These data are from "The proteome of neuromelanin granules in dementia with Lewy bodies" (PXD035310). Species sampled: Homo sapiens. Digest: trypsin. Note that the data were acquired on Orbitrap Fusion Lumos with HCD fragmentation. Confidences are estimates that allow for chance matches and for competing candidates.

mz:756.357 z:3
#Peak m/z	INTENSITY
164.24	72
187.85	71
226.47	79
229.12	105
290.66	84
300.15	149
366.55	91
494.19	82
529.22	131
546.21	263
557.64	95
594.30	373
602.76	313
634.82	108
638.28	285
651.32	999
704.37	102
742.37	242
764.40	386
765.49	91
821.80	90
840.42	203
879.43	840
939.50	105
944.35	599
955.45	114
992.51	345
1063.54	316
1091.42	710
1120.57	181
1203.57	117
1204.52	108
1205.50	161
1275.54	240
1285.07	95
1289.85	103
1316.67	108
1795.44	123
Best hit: [+57.0215]-TPDGTENGDFLALDLGGTNFR, doubtful, 25%; else TPD[+57.0215]GTENGDFLALDLGGTNFR, doubtful, 5%
Marked peaks (best match): 651.32: y6, 879.43: y8, 1091.42: b10, 944.35: b9, 764.40: y7, 594.30: y5, 992.51: y9, 1063.54: y10, 1275.54: b12, 300.15: internal ALD, 529.22: b5, 229.12: internal LD